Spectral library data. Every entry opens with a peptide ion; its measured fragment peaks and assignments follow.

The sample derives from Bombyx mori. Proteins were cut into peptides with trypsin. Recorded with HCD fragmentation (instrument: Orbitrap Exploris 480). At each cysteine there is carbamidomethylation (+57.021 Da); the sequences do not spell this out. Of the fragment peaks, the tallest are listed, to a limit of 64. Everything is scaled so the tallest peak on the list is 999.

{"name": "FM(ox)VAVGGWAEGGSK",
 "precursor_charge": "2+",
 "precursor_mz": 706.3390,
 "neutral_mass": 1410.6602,
 "x": [147.067,147.113,148.059,159.092,171.113,175.119,186.124,197.129,203.118,214.087,219.117,231.114,234.148,241.138,243.134,244.167,247.112,259.148,261.145,278.085,287.143,291.168,295.112,301.130,318.146,330.183,346.141,348.189,356.164,372.163,384.195,394.181,437.224,459.223,465.217,471.238,477.232,536.288,548.268,631.325,674.344,697.372,734.346,791.370,807.390,808.373,830.385,848.392,872.370,873.355,874.371,929.446,947.461,971.440,987.464,1000.484,1018.498,1058.467,1060.466,1099.551,1100.551,1117.567,1123.458,1124.464],
 "intensity": [51,87,83,70,36,70,27,30,170,999,68,130,34,38,40,33,66,134,47,54,47,54,819,37,80,70,51,261,33,37,32,359,33,62,179,34,174,32,199,31,44,74,86,136,44,48,42,723,41,42,39,29,425,30,34,28,450,68,47,28,32,444,36,70],
 "assignment": ["","y1","","imm(W)","VA internal","","","","","","M(ox)V-CO internal","b2-CH4SO","y2","","","","M(ox)V internal","","","","","y3","b2","GGW internal","M(ox)VA internal","b3-CH4SO","","y4","","","","b3","a4","y5-H2O","b4","","y5","","y6","","precursor-CH4SO++","","y7","y8","","","y9-H2O","y9","","","","y10-H2O","y10","","","y11-H2O","y11","","","y12-H2O","y12-H2O isotope","y12","",""]}
Est. probability: 0.99

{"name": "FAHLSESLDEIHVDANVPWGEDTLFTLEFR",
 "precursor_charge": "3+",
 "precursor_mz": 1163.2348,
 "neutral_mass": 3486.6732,
 "x": [251.151,256.146,284.140,322.188,338.160,356.173,441.264,451.237,469.258,537.241,556.292,581.284,636.314,665.367,667.325,685.332,688.330,690.337,739.871,740.372,772.368,780.872,781.369,797.385,805.901,806.400,812.434,830.407,832.904,833.403,867.432,889.926,908.507,911.414,925.499,939.459,1000.476,1010.485,1024.496,1026.565,1125.516,1129.521,1141.595,1158.595,1242.604,1270.633,1310.603,1327.658,1409.665,1410.648,1423.618,1510.729,1513.733,1593.773,1610.796,1709.856,1778.848,1823.905,1877.908,1894.949,2009.983,2011.945,2109.119,2110.044],
 "intensity": [154,73,75,163,70,701,78,43,189,60,66,52,69,66,46,64,45,125,46,53,58,79,84,97,108,136,92,51,78,92,58,226,51,77,64,113,63,46,61,149,51,127,90,51,139,52,76,218,85,59,53,98,122,66,999,61,53,61,75,52,95,58,50,56],
 "assignment": ["HL internal","PW-CO internal","PW internal","y2","b3-H2O","b3","a4","y3","b4","","b5","","","y5","b6-H2O","b6","","b12++","b13++","b13++ isotope","b7","","","b14++","y13++","y13++ isotope","y6","","b15++","b15++ isotope","b8-H2O","b16++","","","","b17++","b9","","","y8","","b10","y9","","b11","y10","","y11","","","","b27-NH3++","y12","b14","y13","y14","b16","y15","b17","y16","y17","","",""]}
Est. probability: 0.99